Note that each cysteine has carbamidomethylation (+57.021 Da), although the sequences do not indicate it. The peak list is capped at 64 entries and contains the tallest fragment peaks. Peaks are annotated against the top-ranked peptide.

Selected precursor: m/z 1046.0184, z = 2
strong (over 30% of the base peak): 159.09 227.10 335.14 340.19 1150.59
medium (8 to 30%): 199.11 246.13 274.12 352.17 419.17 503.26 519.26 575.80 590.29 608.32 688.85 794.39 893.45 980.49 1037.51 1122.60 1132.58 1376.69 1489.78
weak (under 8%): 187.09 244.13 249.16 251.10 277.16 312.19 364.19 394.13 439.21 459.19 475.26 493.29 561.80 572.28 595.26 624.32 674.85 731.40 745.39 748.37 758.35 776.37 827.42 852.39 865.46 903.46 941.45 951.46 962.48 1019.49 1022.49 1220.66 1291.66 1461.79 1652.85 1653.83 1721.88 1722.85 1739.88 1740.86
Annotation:
- 159.09: imm. W
- 199.11: PE-CO internal
- 227.10: PE internal
- 244.13: VSG internal
- 246.13: SW-CO internal
- 249.16: IY-CO internal
- 251.10: YS internal
- 274.12: SW internal
- 277.16: IY internal
- 340.19: LPE internal
- 352.17: y2
- 364.19: IYS internal
- 493.29: b5
- 503.26: PEIY internal
- 519.26: b11(2+)
- 575.80: b12(2+)
- 590.29: PEIYS internal
- 608.32: b6
- 624.32: b13(2+)
- 688.85: b14(2+)
- 745.39: b15(2+)
- 776.37: b8-H2O
- 794.39: b8
- 865.46: a9
- 893.45: b9
- 941.45: y7
- 962.48: b10-H2O
- 980.49: b10
- 1037.51: b11
- 1122.60: a12
- 1132.58: b12-H2O
- 1150.59: b12
- 1376.69: b14
- 1461.79: a15
- 1489.78: b15
- 1652.85: b16
- 1721.88: b17-H2O
- 1722.85: b17-NH3
- 1739.88: b17
Peptide candidates:
- KAVGHDGEVSGLPEIYSWF 99%
Formula: C97H139N23O29
Monoisotopic mass: 2090.0109 Da
Share of listed intensity explained: 80%
Backbone bonds with an ion: 12 of 18
Stretches of unproven order: K1-H5, G7-E8, W18-F19

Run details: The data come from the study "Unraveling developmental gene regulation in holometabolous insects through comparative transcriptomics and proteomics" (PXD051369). Taxonomy: Bombyx mori. Conditions of this sample: material: whole animal; time: egg, freshly laid (white); stage: egg. Digestion: trypsin. Measured on Orbitrap Exploris 480 (HCD).